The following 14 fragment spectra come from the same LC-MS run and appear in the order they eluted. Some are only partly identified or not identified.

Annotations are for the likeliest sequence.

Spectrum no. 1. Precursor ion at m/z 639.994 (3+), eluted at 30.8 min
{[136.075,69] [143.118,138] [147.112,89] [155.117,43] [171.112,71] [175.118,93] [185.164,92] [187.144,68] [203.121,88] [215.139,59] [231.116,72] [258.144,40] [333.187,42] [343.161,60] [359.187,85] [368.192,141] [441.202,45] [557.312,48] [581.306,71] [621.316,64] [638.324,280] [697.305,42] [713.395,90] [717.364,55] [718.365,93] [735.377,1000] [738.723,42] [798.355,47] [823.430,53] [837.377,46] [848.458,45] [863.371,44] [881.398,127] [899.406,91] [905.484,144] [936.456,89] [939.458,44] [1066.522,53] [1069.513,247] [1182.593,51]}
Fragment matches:
ion	m/z
y(1)+ +R	175.12
y(3)+ +SA	333.19
y(5)+ +TF	581.31
y(6)+ +G	638.32
y(7)+ +P	735.38
y(7)++	368.19
y(8)+ +L	848.46
y(9)+ +G	905.48
b(2)+ +IT	215.14
b(6)+	697.31
b(7)+ +T	798.36
b(8)+ +T	899.41
b(10)+ +IG	1069.51
b(11)+ +L	1182.59
y(7)-H2O+	717.36
y(7)-H2O++	359.19
b(8)-H2O+	881.40
b(8)-H2O++	441.20
a(2)+	187.14
int(IG-CO)	143.12
int(IG)	171.11
y(7)-H2O+ isotope	718.37
Sequences that fit: {"ITAHC[Carbamidomethyl]NTTIGLPGTFSAR via the M+1 peak": "near certain"}

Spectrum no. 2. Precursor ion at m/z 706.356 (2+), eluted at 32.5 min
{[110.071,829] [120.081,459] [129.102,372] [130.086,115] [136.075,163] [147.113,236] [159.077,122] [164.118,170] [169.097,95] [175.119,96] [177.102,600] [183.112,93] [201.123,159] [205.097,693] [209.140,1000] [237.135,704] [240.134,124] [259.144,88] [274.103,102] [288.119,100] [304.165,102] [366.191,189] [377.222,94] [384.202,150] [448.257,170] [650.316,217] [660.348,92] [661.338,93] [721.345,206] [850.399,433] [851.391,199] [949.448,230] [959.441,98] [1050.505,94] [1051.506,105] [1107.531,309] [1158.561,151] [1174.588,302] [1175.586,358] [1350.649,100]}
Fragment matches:
ion	m/z
y(1)+ +K	147.11
y(3)+ +MV	377.22
y(4)+ +A	448.26
y(6)+ +SD	650.32
y(7)+ +A	721.35
y(8)+ +E	850.40
y(9)+ +V	949.45
y(10)+ +T	1050.51
y(11)+ +G	1107.53
b(2)+ +GF	205.10
b(3)+ +V	304.17
y(1)-H2O+	129.10
y(1)-NH3+	130.09
a(2)+	177.10
int(ASD)	274.10
int(EAS)	288.12
imm F	120.08
y(10)+ isotope	1051.51
Sequences that fit: {"GFVGTVEASDAMVK via the M+1 peak": "near certain"}

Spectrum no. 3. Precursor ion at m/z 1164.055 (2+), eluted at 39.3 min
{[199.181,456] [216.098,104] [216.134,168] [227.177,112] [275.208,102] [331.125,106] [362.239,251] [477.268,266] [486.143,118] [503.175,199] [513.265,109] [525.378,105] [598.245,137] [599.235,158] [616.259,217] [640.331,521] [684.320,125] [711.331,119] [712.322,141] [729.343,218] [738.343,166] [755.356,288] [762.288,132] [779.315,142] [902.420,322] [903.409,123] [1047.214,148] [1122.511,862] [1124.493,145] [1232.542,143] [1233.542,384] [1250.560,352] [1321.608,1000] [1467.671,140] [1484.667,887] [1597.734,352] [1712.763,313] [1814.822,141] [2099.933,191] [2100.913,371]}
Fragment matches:
ion	m/z
y(2)+ +KK	275.21
y(3)+ +S	362.24
y(4)+ +D	477.27
y(5)+ +Y	640.33
y(6)+ +D	755.36
y(7)+ +F	902.42
y(9)+ +GY	1122.51
y(10)+ +Q	1250.56
y(11)+ +A	1321.61
y(12)+ +Y	1484.67
y(13)+ +L	1597.73
y(14)+ +D	1712.76
y(18)+	2099.93
b(2)+ +II	227.18
b(5)+ +GDN	513.27
b(7)+ +TD	729.34
y(6)-NH3+	738.34
y(10)-H2O+	1232.54
y(10)-NH3+	1233.54
b(7)-H2O+	711.33
b(7)-NH3+	712.32
a(2)+	199.18
int(NT)	216.10
int(SK)	216.13
int(DNT)	331.13
Sequences that fit: {"IIGDNTDLYAQGYFDYDSKK via the M+1 peak": "near certain"}

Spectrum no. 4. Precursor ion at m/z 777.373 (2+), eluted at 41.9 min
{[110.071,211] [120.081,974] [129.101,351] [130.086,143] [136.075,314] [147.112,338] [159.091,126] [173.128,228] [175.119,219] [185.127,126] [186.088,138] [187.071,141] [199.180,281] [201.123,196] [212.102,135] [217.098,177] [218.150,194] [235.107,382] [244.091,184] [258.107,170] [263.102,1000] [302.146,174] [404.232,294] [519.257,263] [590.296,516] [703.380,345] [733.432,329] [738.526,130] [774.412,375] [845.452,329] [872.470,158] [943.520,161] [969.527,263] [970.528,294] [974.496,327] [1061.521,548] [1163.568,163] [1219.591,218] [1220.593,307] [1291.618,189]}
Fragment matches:
ion	m/z
y(1)+ +K	147.11
y(2)+ +A	218.15
y(3)+ +W	404.23
y(4)+ +D	519.26
y(5)+ +A	590.30
y(6)+ +L	703.38
y(7)+ +A	774.41
y(8)+ +A	845.45
y(9)+ +E	974.50
y(10)+ +S	1061.52
y(12)+ +GT	1219.59
b(2)+ +FD	263.10
y(1)-H2O+	129.10
y(1)-NH3+	130.09
y(2)-NH3+	201.12
a(2)+	235.11
int(AL)	185.13
int(DA)	187.07
int(DAG)	244.09
imm F	120.08
imm W	159.09
y(12)+ isotope	1220.59
Sequences that fit: {"FDAGTSEAALADWAK via the M+1 peak": "near certain"}

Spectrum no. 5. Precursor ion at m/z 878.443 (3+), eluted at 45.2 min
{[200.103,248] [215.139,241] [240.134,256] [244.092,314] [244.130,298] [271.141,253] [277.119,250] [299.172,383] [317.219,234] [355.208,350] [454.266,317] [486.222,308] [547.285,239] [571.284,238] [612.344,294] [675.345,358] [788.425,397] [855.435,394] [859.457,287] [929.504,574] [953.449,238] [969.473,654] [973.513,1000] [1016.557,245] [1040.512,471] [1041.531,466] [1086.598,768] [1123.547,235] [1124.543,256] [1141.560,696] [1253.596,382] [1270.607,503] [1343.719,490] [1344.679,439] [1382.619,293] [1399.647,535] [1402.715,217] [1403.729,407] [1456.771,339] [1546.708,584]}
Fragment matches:
ion	m/z
y(3)+ +HAK	355.21
y(5)+ +KE	612.34
y(7)+ +NE	855.44
y(8)+ +N	969.47
y(9)+ +A	1040.51
y(10)+ +T	1141.56
y(10)++	571.28
y(11)+ +E	1270.61
y(12)+ +E	1399.65
y(13)+ +F	1546.71
b(2)+ +KD	244.13
b(5)+ +GFV	547.29
b(6)+ +Q	675.35
b(7)+ +I	788.43
b(8)+ +A	859.46
b(9)+ +N	973.51
b(10)+ +I	1086.60
y(10)-H2O+	1123.55
y(10)-NH3+	1124.54
y(11)-NH3+	1253.60
y(12)-NH3+	1382.62
b(12)-H2O+	1344.68
int(NE)	244.09
int(FE)	277.12
int(IAN)	299.17
Sequences that fit: {"KDGFVQIANIFEETANNEKEHAK via the M+1 peak": "near certain"}

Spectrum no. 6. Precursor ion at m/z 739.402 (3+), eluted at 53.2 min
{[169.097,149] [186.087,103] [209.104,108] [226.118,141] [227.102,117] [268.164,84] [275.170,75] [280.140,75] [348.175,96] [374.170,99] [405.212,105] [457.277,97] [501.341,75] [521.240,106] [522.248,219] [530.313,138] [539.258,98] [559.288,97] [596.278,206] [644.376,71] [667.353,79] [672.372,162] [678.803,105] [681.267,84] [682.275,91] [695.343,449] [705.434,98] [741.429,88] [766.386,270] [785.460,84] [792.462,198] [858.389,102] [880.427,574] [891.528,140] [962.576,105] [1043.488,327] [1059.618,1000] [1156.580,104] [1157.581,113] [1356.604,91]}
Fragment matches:
ion	m/z
y(2)+ +QK	275.17
y(4)+ +LI	501.34
y(6)+ +GF	705.43
y(7)+ +S	792.46
y(8)+ +V	891.53
y(9)+ +A	962.58
y(10)+ +P	1059.62
y(10)++	530.31
b(2)+ +AH	209.10
b(3)+ +A	280.14
b(6)+ +STA	539.26
b(7)+ +G	596.28
b(8)+ +V	695.34
b(8)++	348.18
b(9)+ +A	766.39
b(10)+ +N	880.43
b(11)+ +Y	1043.49
b(11)++	522.25
b(12)+ +L	1156.58
b(6)-H2O+	521.24
a(8)+	667.35
int(PA)	169.10
int(AN)	186.09
int(PAV)	268.16
int(SGFL)	405.21
int(PAVSGF)	559.29
b(12)+ isotope	1157.58
Sequences that fit: {"AHASTAGVANYLPAVSGFLIQK via the M+1 peak": "near certain"}

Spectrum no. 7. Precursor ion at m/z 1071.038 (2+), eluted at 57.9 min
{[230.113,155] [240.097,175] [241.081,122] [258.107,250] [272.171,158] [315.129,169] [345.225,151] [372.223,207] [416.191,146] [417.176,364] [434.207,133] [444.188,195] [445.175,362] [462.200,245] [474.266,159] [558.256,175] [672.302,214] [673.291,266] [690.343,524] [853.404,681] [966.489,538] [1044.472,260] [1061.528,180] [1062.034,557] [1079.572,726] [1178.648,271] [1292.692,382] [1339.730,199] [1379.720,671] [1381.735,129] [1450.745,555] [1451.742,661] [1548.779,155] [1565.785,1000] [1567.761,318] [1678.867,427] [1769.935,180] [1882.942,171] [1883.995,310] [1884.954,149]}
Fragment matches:
ion	m/z
y(3)+ +LGR	345.23
y(4)+ +E	474.27
y(6)+ +SE	690.34
y(7)+ +Y	853.40
y(8)+ +L	966.49
y(9)+ +L	1079.57
y(10)+ +V	1178.65
y(11)+ +N	1292.69
y(12)+ +S	1379.72
y(14)+ +DA	1565.79
y(15)+ +I	1678.87
y(17)+ +GF	1882.94
b(2)+ +QE	258.11
b(3)+ +G	315.13
b(4)+ +F	462.20
b(13)+	1450.75
y(14)-NH3+	1548.78
b(2)-H2O+	240.10
b(2)-NH3+	241.08
b(4)-H2O+	444.19
b(4)-NH3+	445.18
b(5)-NH3+	558.26
b(6)-H2O+	672.30
b(6)-NH3+	673.29
b(10)-NH3+	1044.47
a(2)+	230.11
a(4)+	434.21
parent-H2O++	1061.53
parent-NH3++	1062.03
b(13)+ isotope	1451.74
Sequences that fit: {"QEGFIDASNVLLYSEELGR via the M+1 peak": "near certain"}

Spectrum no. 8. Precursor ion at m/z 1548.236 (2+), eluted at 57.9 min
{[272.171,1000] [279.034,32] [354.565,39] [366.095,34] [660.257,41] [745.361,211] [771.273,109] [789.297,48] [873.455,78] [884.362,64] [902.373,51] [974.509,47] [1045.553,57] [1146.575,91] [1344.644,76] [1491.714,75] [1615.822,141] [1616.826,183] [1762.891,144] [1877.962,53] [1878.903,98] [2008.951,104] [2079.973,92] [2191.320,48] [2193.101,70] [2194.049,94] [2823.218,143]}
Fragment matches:
ion	m/z
y(2)+ +PR	272.17
y(6)+	745.36
y(7)+ +K	873.46
y(8)+ +T	974.51
y(9)+ +A	1045.55
y(10)+ +T	1146.58
y(14)+	1615.82
y(15)+ +F	1762.89
y(17)+ +MD	2008.95
y(18)+ +A	2079.97
y(19)+ +L	2193.10
b(6)+	660.26
b(7)+ +E	789.30
b(8)+ +I	902.37
b(7)-H2O+	771.27
b(8)-H2O+	884.36
y(14)+ isotope	1616.83
Sequences that fit: {"ETEDGQEILAMDFPC[Carbamidomethyl]LVTATKPNFDPR via the M+1 peak": "near certain"}

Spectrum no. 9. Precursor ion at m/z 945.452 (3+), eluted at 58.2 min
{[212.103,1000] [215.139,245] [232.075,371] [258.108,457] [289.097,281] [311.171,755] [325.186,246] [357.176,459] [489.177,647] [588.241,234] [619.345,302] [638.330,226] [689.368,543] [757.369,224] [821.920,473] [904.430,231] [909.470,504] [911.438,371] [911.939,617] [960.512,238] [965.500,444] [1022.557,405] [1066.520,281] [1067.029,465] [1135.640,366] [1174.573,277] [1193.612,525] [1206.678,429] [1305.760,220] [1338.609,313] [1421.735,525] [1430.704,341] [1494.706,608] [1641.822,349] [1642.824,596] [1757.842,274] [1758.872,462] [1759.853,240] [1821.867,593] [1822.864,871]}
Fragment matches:
ion	m/z
y(6)+	757.37
y(7)+ +F	904.43
y(11)+	1338.61
y(13)+ +GV	1494.71
y(16)+ +PMV	1821.87
y(16)++	911.44
y(19)++ +PN[Deamidated]V	1067.03
b(2)+ +AC[Carbamidomethyl]	232.08
b(4)+ +QE	489.18
b(5)+ +V	588.24
b(15)+	1642.82
b(16)+ +D	1757.84
y(13)-CH4SO+	1430.70
int(QEV)	357.18
y(16)++ isotope	911.94
y(16)+ isotope	1822.86
Sequences that fit: {"AC[Carbamidomethyl]QEVLPN[Deamidated]VPMVGVFDTAFHQTM[Oxidation]PK via the M+1 peak": "toss-up", "AC[Carbamidomethyl]QEVLPNVPMVGVFDTAFHQTM[Oxidation]PK via the M+2 peak": "long shot"}
The extra dalton could be deamidation or an isotope peak.

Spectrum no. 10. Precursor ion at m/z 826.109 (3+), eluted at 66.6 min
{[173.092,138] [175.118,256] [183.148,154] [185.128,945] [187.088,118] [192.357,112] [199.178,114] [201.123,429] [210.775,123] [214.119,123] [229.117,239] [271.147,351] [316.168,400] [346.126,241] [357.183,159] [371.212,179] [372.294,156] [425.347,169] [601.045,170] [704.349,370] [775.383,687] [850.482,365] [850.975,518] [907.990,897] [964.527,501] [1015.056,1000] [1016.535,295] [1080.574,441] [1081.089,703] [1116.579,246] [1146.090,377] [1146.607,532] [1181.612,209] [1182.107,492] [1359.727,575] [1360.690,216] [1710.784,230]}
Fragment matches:
ion	m/z
y(1)+ +R	175.12
y(6)+	704.35
y(7)+ +A	775.38
y(10)+ +GAI	1016.54
y(13)+ +PFV	1359.73
y(16)++ +LAR	850.48
y(17)++ +D	907.99
y(18)++ +L	964.53
y(19)++ +T	1015.06
y(20)++ +M	1080.57
y(21)++ +M	1146.09
y(22)++ +A	1181.61
b(2)+ +IA	185.13
b(3)+ +M	316.17
b(10)+	1116.58
b(12)+ +PF	1360.69
b(16)++	850.98
y(3)-NH3+	357.18
int(LD-CO)	201.12
int(LD)	229.12
y(22)++ isotope	1182.11
Sequences that fit: {"IAMMTLDLARPFVGAIAC[Carbamidomethyl]GIAQR via the M+1 peak": "near certain"}

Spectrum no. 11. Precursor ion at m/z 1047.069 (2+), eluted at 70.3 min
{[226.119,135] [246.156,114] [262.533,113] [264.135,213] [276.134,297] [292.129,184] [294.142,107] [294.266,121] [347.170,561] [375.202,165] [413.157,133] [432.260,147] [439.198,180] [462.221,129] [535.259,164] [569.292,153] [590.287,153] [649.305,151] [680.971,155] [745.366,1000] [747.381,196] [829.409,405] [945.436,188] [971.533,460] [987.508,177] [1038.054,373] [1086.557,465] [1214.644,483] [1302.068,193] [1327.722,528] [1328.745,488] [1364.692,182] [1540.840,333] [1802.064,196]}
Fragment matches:
ion	m/z
y(2)+ +AR	246.16
y(3)+ +E	375.20
y(6)+ +PWS	745.37
y(8)+ +LI	971.53
y(9)+ +D	1086.56
y(10)+ +K	1214.64
y(11)+ +I	1327.72
y(13)+ +NV	1540.84
b(2)+ +QY	292.13
b(3)+ +F	439.20
b(4)-NH3+	535.26
b(5)-NH3+	649.31
b(6)-H2O+	747.38
a(2)+	264.14
parent-NH3++	1038.05
Sequences that fit: {"QYFINVIKDLIPWSEAR via the M+1 peak": "near certain"}

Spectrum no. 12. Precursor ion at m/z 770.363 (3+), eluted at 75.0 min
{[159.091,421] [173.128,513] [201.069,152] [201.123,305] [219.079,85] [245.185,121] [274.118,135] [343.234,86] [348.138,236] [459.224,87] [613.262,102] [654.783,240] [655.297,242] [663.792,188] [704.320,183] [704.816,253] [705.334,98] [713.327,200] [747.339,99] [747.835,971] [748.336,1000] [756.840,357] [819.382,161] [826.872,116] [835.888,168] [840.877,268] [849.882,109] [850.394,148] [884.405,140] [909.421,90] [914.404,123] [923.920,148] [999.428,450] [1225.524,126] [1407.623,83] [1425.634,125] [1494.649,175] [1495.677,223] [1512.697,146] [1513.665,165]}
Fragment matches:
ion	m/z
y(2)+ +IL	245.19
b(2)+ +SL	201.12
b(6)+	747.34
b(7)+ +H	884.41
b(8)+ +D	999.43
b(10)+ +PE	1225.52
b(10)++	613.26
b(11)++ +T	663.79
b(12)+ +V	1425.63
b(12)++	713.33
b(13)++ +S	756.84
b(14)++ +W	849.88
b(11)-H2O++	654.78
b(12)-H2O+	1407.62
b(12)-H2O++	704.32
b(13)-H2O+	1494.65
b(13)-H2O++	747.84
b(14)-H2O++	840.88
b(15)-H2O++	914.40
a(2)+	173.13
int(MS-H2O)	201.07
int(MS)	219.08
int(SW)	274.12
imm W	159.09
b(12)-H2O++ isotope	704.82
b(13)-H2O++ isotope	748.34
Sequences that fit: {"SLFFDHHDPETVSWFMSIL via the M+1 peak": "near certain"}

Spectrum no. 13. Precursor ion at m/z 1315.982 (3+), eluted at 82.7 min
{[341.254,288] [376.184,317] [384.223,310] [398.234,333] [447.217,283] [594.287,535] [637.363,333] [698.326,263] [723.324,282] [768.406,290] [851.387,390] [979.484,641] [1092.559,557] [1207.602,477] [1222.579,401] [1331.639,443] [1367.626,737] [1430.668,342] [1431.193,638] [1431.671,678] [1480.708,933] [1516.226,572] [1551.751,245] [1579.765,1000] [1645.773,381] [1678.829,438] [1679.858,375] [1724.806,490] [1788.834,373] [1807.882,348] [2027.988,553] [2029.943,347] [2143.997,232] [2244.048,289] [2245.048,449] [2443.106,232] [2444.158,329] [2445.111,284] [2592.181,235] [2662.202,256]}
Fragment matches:
ion	m/z
y(4)+	376.18
y(5)+ +A	447.22
y(6)+ +F	594.29
y(7)+ +E	723.32
y(8)+ +Q	851.39
y(9)+ +K	979.48
y(10)+ +I	1092.56
y(11)+ +D	1207.60
y(12)+ +C[Carbamidomethyl]	1367.63
y(13)+ +L	1480.71
y(14)+ +V	1579.77
y(15)+ +V	1678.83
y(16)+ +E	1807.88
y(18)+ +GY	2027.99
y(20)+ +TD	2244.05
y(22)+ +AQ[Deamidated]	2444.16
y(22)++	1222.58
y(24)+ +AF	2662.20
y(24)++	1331.64
y(26)++ +AQ	1431.19
y(28)++ +GI	1516.23
y(29)++ +A	1551.75
y(31)++ +MG	1645.77
y(33)++ +GT	1724.81
y(35)++ +GA	1788.83
b(8)-H2O+	637.36
b(9)-H2O+	768.41
int(IAQA)	384.22
y(20)+ isotope	2245.05
Sequences that fit: {"VGVIGAGTMGAGIAQAFAQ[Deamidated]TDGYEVVLC[Carbamidomethyl]DIKQEFADGGK via the M+1 peak": "likely", "VGVIGAGTMGAGIAQ[Deamidated]AFAQTDGYEVVLC[Carbamidomethyl]DIKQEFADGGK via the M+1 peak": "long shot"}

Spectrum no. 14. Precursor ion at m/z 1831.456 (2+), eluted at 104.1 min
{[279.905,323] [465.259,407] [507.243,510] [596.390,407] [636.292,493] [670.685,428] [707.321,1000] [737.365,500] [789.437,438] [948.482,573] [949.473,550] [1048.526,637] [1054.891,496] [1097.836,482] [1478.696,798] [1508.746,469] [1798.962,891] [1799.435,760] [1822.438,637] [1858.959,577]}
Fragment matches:
ion	m/z
y(5)+	507.24
y(6)+ +E	636.29
y(7)+ +A	707.32
y(9)+ +LQ	948.48
b(19)+	1858.96
parent-CH4SO++	1798.96
parent-NH3++	1822.44
Sequences that fit: {"LGAN[Deamidated]HPM[Oxidation]GPLALGDLVGLDIVLAVMEVLQAETGSDK via the M+1 peak": "long shot", "LGANHPM[Oxidation]GPLALGDLVGLDIVLAVMEVLQ[Deamidated]AETGSDK via the M+1 peak": "long shot"}

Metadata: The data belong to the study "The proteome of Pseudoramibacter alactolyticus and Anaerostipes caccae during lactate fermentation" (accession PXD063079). The study's record names Anaerostipes caccae and Pseudoramibacter alactolyticus. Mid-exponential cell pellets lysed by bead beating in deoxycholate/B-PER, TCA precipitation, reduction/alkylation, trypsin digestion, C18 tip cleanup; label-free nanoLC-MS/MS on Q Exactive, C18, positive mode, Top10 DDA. The sample: material: cells; time: mid-exponential phase. For digestion, trypsin was used. Spectra were acquired by HCD fragmentation; the instrument was Q Exactive.